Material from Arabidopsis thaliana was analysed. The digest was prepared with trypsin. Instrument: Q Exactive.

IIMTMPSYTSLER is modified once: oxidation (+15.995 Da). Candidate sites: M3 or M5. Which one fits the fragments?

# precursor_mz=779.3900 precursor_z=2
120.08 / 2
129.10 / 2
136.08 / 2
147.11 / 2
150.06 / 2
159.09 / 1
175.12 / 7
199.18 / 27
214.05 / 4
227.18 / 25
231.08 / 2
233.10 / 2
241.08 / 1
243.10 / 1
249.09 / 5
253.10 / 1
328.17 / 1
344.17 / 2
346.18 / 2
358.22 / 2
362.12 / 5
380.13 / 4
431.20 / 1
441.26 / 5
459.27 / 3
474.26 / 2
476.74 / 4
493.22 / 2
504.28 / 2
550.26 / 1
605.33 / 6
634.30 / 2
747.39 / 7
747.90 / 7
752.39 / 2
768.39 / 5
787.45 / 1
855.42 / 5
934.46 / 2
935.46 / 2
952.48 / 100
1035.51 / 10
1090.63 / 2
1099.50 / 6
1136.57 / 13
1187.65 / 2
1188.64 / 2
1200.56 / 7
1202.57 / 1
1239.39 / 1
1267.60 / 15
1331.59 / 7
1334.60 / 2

Modification at M5 explains b4 at 459.27, y9 at 1099.50 and y10 at 1200.56; modification at M3 does not. The peptide is IIMTM(+15.99)PSYTSLER, with the modification on M5.

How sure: 0.99
Ion assignments: Y immonium (136.08); y1 (175.12); a2 (199.18); b2 (227.18); internal TM(+15.99)-H2O (231.08); internal MT (233.10); internal TM(+15.99) (249.09); internal IMT-H2O (328.17); internal IMT (346.18); b3 (358.22); internal MTM(+15.99)-H2O (362.12); internal MTM(+15.99) (380.13); b4-H2O (441.26); b4 (459.27); y8++ (476.74); internal IMTM(+15.99) (493.22); y4 (504.28); y9++ (550.26); y5 (605.33); precursor-CH4SO++ (747.39); precursor-CH4SO++ M+1 (747.90); y6 (768.39); y7 (855.42); y8-H2O (934.46); y8-NH3 (935.46); y8 (952.48); y9-CH4SO (1035.51); y9 (1099.50); y10-CH4SO (1136.57); y10 (1200.56); y11-CH4SO (1267.60); y11 (1331.59)